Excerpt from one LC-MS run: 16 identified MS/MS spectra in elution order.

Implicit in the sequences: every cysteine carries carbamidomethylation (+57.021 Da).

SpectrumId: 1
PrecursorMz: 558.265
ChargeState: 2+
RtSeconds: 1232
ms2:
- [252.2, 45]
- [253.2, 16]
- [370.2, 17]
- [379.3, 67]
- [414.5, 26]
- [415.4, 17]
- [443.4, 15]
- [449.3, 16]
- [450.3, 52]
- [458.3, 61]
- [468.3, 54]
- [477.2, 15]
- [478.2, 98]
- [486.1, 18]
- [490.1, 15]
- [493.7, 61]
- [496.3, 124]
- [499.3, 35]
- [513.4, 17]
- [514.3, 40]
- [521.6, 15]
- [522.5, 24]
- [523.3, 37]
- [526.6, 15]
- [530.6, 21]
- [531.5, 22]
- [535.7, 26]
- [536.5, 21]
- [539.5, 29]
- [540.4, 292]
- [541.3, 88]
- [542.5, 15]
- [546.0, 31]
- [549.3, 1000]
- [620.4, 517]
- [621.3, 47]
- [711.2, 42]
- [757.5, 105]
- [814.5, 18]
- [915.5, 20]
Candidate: EASAHPSNFR, 99%
Molecular formula: C47H70N16O16 | Matched intensity: 68% | Bonds covered: 5 of 9 | Neutral mass: 1114.515 Da
Identified fragments:
* 379.3 = y6++
* 458.3 = y8++
* 468.3 = a5+
* 478.2 = b5-H2O+
* 493.7 = y9++
* 496.3 = b5+
* 523.3 = y4+
* 549.3 = p-H2O++
* 620.4 = y5+
* 621.3 = y5+ M+1
* 757.5 = y6+

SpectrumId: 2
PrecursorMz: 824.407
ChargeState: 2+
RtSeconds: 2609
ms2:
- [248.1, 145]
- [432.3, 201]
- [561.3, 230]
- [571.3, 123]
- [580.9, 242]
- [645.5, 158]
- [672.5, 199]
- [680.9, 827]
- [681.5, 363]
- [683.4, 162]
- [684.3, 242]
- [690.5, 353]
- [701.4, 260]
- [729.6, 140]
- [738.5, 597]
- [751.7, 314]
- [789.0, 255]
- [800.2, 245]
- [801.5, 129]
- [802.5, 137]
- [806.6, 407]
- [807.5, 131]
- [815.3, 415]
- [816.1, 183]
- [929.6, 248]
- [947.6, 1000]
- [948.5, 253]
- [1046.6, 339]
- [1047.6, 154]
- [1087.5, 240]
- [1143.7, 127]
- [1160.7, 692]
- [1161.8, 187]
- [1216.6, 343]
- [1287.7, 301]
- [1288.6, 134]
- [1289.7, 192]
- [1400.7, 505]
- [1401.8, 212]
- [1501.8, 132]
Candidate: ATDAENVEKEEAITK, 99%
Molecular formula: C68H114N18O29 | Matched intensity: 83% | Bonds covered: 13 of 14 | Neutral mass: 1646.799 Da
Identified fragments:
* 248.1 = y2+
* 432.3 = y4+
* 561.3 = y5+
* 580.9 = y10++
* 645.5 = y11++
* 680.9 = y12++
* 683.4 = b7-H2O+
* 684.3 = b7-NH3+
* 690.5 = y6+
* 701.4 = b7+
* 729.6 = y13-H2O++
* 738.5 = y13++
* 751.7 = b14++
* 789.0 = y14++
* 801.5 = y7-NH3+
* 815.3 = p-H2O++
* 929.6 = y8-H2O+
* 947.6 = y8+
* 948.5 = y8+ M+1
* 1046.6 = y9+
* 1047.6 = y9+ M+1
* 1087.5 = b10+
* 1160.7 = y10+
* 1161.8 = y10+ M+1
* 1216.6 = b11+
* 1287.7 = b12+
* 1288.6 = b12+ M+1
* 1289.7 = y11+
* 1400.7 = b13+
* 1401.8 = b13+ M+1
* 1501.8 = b14+

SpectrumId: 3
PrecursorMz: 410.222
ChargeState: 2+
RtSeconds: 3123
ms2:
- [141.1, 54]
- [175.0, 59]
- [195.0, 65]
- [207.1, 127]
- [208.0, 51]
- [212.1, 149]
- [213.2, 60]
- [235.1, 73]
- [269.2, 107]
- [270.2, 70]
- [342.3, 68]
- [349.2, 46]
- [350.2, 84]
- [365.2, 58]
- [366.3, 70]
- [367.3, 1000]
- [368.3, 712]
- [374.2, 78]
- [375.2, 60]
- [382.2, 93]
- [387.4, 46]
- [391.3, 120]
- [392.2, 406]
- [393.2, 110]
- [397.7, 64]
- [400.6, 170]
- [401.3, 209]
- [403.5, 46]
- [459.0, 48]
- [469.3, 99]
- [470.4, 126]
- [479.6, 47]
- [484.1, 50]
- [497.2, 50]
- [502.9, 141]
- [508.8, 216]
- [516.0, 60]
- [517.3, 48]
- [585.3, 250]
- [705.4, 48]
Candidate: SFDPVVR, 90%
Molecular formula: C37H58N10O11 | Matched intensity: 17% | Bonds covered: 3 of 6 | Neutral mass: 818.429 Da
Identified fragments:
* 175.0 = y1+
* 207.1 = a2+
* 235.1 = b2+
* 350.2 = b3+
* 401.3 = p-H2O++
* 470.4 = y4+
* 585.3 = y5+

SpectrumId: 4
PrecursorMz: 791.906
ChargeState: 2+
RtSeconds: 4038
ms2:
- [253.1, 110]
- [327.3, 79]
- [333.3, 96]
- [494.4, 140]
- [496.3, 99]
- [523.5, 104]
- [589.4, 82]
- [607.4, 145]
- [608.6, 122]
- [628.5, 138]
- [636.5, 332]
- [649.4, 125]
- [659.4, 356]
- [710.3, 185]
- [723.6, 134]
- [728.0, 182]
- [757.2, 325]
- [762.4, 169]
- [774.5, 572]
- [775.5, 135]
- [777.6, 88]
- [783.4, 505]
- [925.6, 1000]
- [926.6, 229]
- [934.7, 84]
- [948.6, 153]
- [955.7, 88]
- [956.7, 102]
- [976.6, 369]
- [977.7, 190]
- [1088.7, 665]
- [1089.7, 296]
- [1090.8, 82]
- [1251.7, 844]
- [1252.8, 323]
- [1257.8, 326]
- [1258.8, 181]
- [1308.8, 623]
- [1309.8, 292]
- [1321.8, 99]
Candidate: YSDKITLLNGTDSR, 90%
Molecular formula: C67H111N19O25 | Matched intensity: 17% | Bonds covered: 5 of 13 | Neutral mass: 1581.797 Da
Identified fragments:
* 494.4 = b4+
* 589.4 = b5-H2O+
* 607.4 = b5+
* 649.4 = y6+
* 762.4 = y7+
* 976.6 = y9+
* 977.7 = y9+ M+1
* 1089.7 = y10+
* 1090.8 = y10+ M+1
* 1321.8 = b12+

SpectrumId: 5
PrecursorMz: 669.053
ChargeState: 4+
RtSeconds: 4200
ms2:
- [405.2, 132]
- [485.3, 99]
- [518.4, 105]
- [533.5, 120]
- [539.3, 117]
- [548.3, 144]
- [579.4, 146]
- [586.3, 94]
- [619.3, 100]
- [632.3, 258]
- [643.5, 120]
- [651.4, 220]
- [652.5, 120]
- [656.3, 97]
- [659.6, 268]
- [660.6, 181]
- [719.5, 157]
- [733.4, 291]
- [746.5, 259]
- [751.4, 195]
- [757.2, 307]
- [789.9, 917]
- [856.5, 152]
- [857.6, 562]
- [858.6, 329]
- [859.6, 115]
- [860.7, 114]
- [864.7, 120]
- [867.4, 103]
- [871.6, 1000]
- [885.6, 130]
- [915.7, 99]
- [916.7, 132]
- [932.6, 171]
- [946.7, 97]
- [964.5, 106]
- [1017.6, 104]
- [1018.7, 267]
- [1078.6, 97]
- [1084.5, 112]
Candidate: NHCAYPNHAPTSDIYWNNIETR, 90%
Molecular formula: C116H165N35O37S | Matched intensity: 58% | Bonds covered: 8 of 21 | Neutral mass: 2672.183 Da
Identified fragments:
* 405.2 = y3+
* 518.4 = y4+
* 533.5 = b9++
* 548.3 = y8++
* 632.3 = y5+ or b11++
* 733.4 = b13++
* 746.5 = y6+
* 757.2 = b19+++
* 789.9 = b14++
* 857.6 = b7+
* 858.6 = b7+ M+1
* 871.6 = b15++
* 932.6 = y7+
* 964.5 = b16++
* 1078.6 = b18++ or y8-NH3+

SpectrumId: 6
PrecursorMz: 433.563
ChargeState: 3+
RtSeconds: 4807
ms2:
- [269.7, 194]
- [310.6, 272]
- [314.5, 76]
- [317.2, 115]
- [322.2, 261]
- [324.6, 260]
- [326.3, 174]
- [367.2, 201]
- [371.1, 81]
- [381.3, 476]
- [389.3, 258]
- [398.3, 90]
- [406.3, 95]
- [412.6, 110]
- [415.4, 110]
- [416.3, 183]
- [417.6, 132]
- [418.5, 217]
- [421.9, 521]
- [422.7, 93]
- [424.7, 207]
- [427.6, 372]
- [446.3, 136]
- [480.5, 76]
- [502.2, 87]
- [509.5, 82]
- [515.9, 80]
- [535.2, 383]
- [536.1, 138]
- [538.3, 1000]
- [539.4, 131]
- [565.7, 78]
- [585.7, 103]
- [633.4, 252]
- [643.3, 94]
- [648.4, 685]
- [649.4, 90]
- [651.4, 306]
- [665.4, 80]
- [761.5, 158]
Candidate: DKQYLITDFR, 90%
Molecular formula: C59H91N15O18 | Matched intensity: 56% | Bonds covered: 4 of 9 | Neutral mass: 1297.667 Da
Identified fragments:
* 269.7 = y4++
* 322.2 = y2+
* 324.6 = b5++
* 326.3 = y5++
* 381.3 = b6++
* 427.6 = p-H2O+++
* 480.5 = b8-H2O++
* 535.2 = b4+
* 536.1 = b4+ M+1
* 538.3 = y4+
* 539.4 = y4+ M+1
* 648.4 = b5+
* 649.4 = b5+ M+1
* 651.4 = y5+
* 761.5 = b6+

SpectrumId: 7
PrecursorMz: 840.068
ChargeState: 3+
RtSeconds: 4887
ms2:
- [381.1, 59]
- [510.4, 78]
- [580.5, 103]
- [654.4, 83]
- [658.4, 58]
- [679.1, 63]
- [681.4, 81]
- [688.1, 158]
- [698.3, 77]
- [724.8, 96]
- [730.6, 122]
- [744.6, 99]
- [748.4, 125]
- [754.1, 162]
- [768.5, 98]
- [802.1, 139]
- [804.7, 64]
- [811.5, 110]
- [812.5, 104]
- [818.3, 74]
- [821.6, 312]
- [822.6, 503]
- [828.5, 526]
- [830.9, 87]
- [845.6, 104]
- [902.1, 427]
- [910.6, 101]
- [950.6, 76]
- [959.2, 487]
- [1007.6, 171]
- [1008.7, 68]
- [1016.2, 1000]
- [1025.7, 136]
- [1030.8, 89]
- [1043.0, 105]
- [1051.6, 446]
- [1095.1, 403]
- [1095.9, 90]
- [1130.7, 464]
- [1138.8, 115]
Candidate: EEASANNLSDISQEAQEVQEAKK, 99%
Molecular formula: C102H168N30O44 | Matched intensity: 58% | Bonds covered: 12 of 22 | Neutral mass: 2517.182 Da
Identified fragments:
* 580.5 = y10++
* 679.1 = y12-H2O++
* 688.1 = y12++
* 698.3 = b7-H2O+
* 730.6 = y20+++
* 744.6 = y13++
* 754.1 = y21+++
* 802.1 = y14++
* 811.5 = b8-H2O+
* 845.6 = y15++
* 902.1 = y16++
* 959.2 = y17++
* 1016.2 = y18++
* 1030.8 = y9+
* 1051.6 = y19++
* 1095.1 = y20++
* 1130.7 = y21++

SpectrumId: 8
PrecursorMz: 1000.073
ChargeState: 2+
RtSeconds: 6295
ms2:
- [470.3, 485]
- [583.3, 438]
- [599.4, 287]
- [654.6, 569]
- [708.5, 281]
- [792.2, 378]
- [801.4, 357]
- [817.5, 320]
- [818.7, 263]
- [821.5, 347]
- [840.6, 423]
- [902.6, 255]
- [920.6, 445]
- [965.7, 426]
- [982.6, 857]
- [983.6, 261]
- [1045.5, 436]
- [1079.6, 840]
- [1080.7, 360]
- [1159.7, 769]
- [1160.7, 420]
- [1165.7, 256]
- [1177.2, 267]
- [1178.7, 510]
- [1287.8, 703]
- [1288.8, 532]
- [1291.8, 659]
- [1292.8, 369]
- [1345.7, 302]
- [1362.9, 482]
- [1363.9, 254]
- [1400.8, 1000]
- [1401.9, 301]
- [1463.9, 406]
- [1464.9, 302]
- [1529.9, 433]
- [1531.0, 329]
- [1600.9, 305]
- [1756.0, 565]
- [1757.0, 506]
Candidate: ITALHTALVNGGVFVYVPK, 90%
Molecular formula: C95H151N23O24 | Matched intensity: 41% | Bonds covered: 8 of 18 | Neutral mass: 1998.131 Da
Identified fragments:
* 708.5 = b7+
* 821.5 = b8+
* 902.6 = b9-H2O+
* 920.6 = b9+
* 965.7 = y9+
* 1079.6 = y10+
* 1080.7 = y10+ M+1
* 1178.7 = y11+
* 1291.8 = y12+
* 1292.8 = y12+ M+1
* 1362.9 = y13+
* 1363.9 = y13+ M+1
* 1463.9 = y14+
* 1464.9 = y14+ M+1
* 1600.9 = y15+
* 1756.0 = b17+
* 1757.0 = b17+ M+1

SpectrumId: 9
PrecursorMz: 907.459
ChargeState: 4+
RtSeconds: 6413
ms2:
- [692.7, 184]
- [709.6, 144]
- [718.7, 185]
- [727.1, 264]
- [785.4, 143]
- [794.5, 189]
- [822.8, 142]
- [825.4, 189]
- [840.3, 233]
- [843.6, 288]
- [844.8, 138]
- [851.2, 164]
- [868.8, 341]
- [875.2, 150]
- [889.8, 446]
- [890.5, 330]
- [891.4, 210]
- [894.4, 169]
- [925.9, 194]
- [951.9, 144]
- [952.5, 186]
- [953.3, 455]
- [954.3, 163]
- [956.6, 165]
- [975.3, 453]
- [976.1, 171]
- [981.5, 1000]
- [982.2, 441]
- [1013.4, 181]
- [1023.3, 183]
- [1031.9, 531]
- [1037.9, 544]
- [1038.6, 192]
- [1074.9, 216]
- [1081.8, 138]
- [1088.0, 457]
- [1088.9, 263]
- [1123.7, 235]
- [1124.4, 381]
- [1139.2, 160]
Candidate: THVNFLLENNAQAIIVNGTTAESPTLTTDEKER, 90%
Molecular formula: C155H252N44O56 | Matched intensity: 27% | Bonds covered: 6 of 32 | Neutral mass: 3625.807 Da
Identified fragments:
* 727.1 = b13++
* 825.4 = b7+
* 868.8 = y16++
* 889.8 = b16++
* 975.3 = b18++ or y18++
* 1031.9 = y19++
* 1088.0 = y20++
* 1123.7 = y21++

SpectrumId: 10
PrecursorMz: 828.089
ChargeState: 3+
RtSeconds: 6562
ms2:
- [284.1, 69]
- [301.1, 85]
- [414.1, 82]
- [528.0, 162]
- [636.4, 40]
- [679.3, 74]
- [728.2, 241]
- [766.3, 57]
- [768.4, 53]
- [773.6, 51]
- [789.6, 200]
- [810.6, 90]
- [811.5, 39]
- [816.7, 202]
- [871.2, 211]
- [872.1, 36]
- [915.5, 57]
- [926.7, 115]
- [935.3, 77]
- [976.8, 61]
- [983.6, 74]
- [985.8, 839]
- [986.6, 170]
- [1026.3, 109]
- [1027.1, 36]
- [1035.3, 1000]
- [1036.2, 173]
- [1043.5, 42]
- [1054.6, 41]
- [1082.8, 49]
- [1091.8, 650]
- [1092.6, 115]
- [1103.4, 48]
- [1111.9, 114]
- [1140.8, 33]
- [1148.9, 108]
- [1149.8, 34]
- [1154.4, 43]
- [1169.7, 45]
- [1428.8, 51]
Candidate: WNIVTQYGTHIDAPIHFVENK, 99%
Molecular formula: C115H168N30O32 | Matched intensity: 74% | Bonds covered: 12 of 20 | Neutral mass: 2481.245 Da
Identified fragments:
* 284.1 = b2-NH3+
* 301.1 = b2+
* 414.1 = b3+
* 528.0 = y9++
* 636.4 = y5+
* 728.2 = y19+++
* 766.3 = y20+++
* 789.6 = y14++
* 871.2 = y15++
* 935.3 = y16++
* 983.6 = y8+
* 985.8 = y17++
* 1026.3 = y18-H2O++ or y18-NH3++
* 1035.3 = y18++
* 1054.6 = y9+
* 1091.8 = y19++
* 1111.9 = b19++
* 1148.9 = y20++
* 1169.7 = y10+
* 1428.8 = b12+

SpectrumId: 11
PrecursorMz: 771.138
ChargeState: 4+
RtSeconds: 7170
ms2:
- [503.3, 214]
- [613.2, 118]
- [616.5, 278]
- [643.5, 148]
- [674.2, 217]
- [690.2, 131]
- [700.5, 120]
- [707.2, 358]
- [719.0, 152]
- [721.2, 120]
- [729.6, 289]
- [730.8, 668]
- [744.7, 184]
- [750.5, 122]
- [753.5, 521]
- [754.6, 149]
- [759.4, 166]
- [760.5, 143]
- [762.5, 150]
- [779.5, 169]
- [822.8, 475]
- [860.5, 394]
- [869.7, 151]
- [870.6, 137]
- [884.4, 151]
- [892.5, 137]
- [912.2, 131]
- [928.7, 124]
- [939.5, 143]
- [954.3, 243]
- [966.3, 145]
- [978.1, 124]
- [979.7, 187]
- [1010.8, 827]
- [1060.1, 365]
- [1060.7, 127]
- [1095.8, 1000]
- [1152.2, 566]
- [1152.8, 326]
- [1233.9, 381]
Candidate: TNDKSQYLEDYNQHVAIVALYLANGNK, 90%
Molecular formula: C136H209N37O45 | Matched intensity: 55% | Bonds covered: 8 of 26 | Neutral mass: 3080.523 Da
Identified fragments:
* 503.3 = y5+
* 616.5 = y6+
* 707.2 = b18+++
* 730.8 = b19+++
* 779.5 = y7+
* 822.8 = b21+++
* 884.4 = b23+++
* 892.5 = y8+
* 954.3 = b16++
* 1010.8 = b17++
* 1060.1 = b18++
* 1095.8 = b19++
* 1152.2 = b20++
* 1233.9 = b21++

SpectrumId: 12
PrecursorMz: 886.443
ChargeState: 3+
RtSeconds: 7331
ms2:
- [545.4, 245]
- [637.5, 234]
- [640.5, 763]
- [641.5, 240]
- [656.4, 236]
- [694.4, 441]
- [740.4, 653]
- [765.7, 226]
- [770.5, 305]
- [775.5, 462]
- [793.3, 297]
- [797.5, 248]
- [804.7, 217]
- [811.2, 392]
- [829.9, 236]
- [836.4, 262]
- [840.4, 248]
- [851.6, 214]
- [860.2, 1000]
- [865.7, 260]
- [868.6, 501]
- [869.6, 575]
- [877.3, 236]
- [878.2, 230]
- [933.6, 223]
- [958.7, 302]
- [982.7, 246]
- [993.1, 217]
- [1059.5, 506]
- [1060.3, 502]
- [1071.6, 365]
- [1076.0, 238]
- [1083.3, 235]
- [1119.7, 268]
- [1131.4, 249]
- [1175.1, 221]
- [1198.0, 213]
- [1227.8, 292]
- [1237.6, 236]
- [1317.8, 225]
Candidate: AIENISFDIYKGETLGLVGESGCGK, 90%
Molecular formula: C116H185N29O40S | Matched intensity: 18% | Bonds covered: 7 of 24 | Neutral mass: 2656.307 Da
Identified fragments:
* 637.5 = y6+
* 694.4 = y7+
* 775.5 = b7+
* 793.3 = y8+
* 982.7 = b18++
* 1076.0 = b20++
* 1227.8 = b23++
* 1237.6 = y23++

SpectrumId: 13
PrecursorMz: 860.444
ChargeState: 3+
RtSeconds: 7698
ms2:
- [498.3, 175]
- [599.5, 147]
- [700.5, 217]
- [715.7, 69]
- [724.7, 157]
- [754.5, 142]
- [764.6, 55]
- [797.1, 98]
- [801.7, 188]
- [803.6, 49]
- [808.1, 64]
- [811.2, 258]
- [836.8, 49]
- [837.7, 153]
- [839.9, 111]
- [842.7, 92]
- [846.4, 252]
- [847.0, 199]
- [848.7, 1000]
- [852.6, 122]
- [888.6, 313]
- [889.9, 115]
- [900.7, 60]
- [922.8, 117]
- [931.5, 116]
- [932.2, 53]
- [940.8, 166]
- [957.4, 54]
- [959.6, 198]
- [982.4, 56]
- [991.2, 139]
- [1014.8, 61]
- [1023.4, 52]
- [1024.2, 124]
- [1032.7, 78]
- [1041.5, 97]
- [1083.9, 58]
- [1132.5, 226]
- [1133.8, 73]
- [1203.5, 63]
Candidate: TQQTFEHIFPYDIASTTTPLLR, 90%
Molecular formula: C118H179N29O36 | Matched intensity: 52% | Bonds covered: 8 of 21 | Neutral mass: 2578.310 Da
Identified fragments:
* 498.3 = y4+
* 599.5 = y5+
* 700.5 = y6+
* 715.7 = y13-H2O++
* 724.7 = y13++
* 754.5 = b12++
* 811.2 = b13++
* 837.7 = b14-H2O++
* 846.4 = b14++
* 888.6 = y8+
* 889.9 = b15++
* 931.5 = b16-H2O++
* 940.8 = b16++
* 959.6 = y9+
* 991.2 = b17++
* 1032.7 = b18-H2O++
* 1041.5 = b18++
* 1132.5 = b9+

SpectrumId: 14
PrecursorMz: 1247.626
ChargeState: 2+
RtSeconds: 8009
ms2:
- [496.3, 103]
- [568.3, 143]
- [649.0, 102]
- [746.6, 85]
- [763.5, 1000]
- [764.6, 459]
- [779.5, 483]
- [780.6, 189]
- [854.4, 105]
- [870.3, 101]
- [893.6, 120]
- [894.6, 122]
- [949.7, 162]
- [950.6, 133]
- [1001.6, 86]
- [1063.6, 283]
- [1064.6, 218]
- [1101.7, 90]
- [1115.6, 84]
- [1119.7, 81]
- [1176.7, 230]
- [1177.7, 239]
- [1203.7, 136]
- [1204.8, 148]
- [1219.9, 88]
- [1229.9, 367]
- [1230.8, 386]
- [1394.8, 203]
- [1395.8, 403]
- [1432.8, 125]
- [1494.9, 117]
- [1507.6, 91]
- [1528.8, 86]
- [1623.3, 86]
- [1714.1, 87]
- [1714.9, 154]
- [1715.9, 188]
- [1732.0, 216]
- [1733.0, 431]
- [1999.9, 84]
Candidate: TVIADDSGLEVFALNGEPGIYSAR, 90%
Molecular formula: C110H172N28O38 | Matched intensity: 49% | Bonds covered: 7 of 23 | Neutral mass: 2493.237 Da
Identified fragments:
* 496.3 = y4+
* 746.6 = y7-NH3+
* 763.5 = y7+
* 764.6 = y7+ M+1
* 949.7 = y9+
* 1001.6 = b10+
* 1063.6 = y10+
* 1064.6 = y10+ M+1
* 1176.7 = y11+
* 1230.8 = y12-NH3+
* 1394.8 = y13+
* 1528.8 = b15-NH3+
* 1714.1 = b17-H2O+
* 1714.9 = b17-NH3+
* 1715.9 = b17-NH3+ M+1
* 1732.0 = b17+

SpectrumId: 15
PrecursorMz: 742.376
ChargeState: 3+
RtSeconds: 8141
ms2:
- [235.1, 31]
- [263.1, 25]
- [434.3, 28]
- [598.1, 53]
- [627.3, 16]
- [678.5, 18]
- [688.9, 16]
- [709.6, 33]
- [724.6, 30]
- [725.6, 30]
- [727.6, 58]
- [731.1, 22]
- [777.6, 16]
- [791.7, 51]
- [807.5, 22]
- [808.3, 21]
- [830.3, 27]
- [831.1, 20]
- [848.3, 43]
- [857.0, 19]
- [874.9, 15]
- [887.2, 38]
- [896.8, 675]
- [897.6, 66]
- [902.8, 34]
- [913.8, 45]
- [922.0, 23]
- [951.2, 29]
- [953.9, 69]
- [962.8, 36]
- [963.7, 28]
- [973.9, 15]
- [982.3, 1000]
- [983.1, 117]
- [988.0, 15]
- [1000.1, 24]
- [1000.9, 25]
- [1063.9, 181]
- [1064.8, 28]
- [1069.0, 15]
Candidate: VYGNPILTMVEGEVKFEGDK, 90%
Molecular formula: C100H157N23O32S | Matched intensity: 67% | Bonds covered: 4 of 19 | Neutral mass: 2224.106 Da
Identified fragments:
* 235.1 = a2+
* 263.1 = b2+
* 434.3 = b4+
* 598.1 = y16+++
* 791.7 = y14++
* 896.8 = y16++
* 982.3 = y18++ or b18++
* 1063.9 = y19++

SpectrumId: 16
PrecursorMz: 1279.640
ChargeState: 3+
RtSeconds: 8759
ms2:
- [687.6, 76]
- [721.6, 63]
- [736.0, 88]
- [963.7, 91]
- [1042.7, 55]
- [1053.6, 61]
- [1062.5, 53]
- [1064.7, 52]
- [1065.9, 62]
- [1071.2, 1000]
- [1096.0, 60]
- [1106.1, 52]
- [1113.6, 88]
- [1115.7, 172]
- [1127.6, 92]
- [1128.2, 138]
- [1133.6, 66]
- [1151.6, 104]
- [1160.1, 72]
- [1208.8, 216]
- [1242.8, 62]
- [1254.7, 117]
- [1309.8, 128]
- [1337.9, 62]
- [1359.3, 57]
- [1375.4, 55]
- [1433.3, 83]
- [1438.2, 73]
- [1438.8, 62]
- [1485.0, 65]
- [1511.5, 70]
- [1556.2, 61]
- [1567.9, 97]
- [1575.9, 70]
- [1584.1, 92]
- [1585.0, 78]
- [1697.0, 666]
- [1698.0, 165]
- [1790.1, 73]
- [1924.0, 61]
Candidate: VIFPDYHVIGISELIPDFDVEETGSTFEENAILK, 90%
Molecular formula: C177H266N38O57 | Matched intensity: 72% | Bonds covered: 14 of 33 | Neutral mass: 3835.898 Da
Identified fragments:
* 687.6 = y6+
* 736.0 = b13++
* 963.7 = y8+
* 1064.7 = y9+
* 1071.2 = y19++
* 1113.6 = a10+
* 1127.6 = y20++
* 1133.6 = y10-H2O+
* 1151.6 = y10+
* 1160.1 = y31+++
* 1208.8 = y11+
* 1254.7 = b11+
* 1309.8 = y12+
* 1438.8 = y13+
* 1511.5 = b27++
* 1567.9 = y14+
* 1575.9 = b28++
* 1584.1 = b14+
* 1585.0 = b14+ M+1
* 1697.0 = b15+
* 1698.0 = b15+ M+1

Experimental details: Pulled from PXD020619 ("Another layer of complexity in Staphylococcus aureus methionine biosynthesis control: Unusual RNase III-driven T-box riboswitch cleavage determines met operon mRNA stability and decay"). Organism: Staphylococcus aureus subsp. aureus str. Newman. Cleavage enzyme: trypsin. Acquired with CID fragmentation. The fragment scans are low resolution (about ±0.5 m/z).